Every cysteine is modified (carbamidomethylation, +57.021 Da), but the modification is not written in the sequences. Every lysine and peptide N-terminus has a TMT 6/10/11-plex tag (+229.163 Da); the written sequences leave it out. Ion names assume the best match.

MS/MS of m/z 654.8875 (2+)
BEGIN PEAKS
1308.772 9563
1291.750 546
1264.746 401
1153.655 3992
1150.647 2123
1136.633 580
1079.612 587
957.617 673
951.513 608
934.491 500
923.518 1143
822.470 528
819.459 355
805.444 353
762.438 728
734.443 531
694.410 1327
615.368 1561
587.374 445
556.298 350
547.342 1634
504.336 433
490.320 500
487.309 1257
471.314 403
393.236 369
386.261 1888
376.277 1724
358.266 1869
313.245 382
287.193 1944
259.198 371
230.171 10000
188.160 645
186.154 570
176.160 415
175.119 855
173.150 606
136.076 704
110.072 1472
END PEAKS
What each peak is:
mz,ion
376.28,y1 +K
490.32,y2 +N
547.34,y3 +G
694.41,y4 +F
822.47,y5 +Q
923.52,y6 +T
287.19,b1 +G
386.26,b2 +V
487.31,b3 +T
615.37,b4 +Q
762.44,b5 +F
819.46,b6 +G
805.44,y5-NH3
259.20,a1
358.27,a2
587.37,a4
734.44,a5
1308.77,precursor
230.17,tag ion
Sequence: GVTQFGNK (99%)
Modified residues: only the fixed ones; Source protein: Cleavage and polyadenylation specificity factor subunit 5 (NUDT21, O43809); Neutral mass: 1307.760 Da

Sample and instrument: Sample species: Homo sapiens. Sample details: strain: iPSC line with NKX2-1 GFP and SFTPC tdTomato reporters; material: iPSC-derived alveolar epithelial type 2 cells; genotype: doxycycline-inducible KRAS G12D in AAVS1; extract: whole proteome; tmt mix: doxycycline vs vehicle. The protease used was trypsin. Data acquired on Q Exactive HF-X. Fragment m/z values are singly charged equivalents where a charge could be assigned, and as recorded otherwise.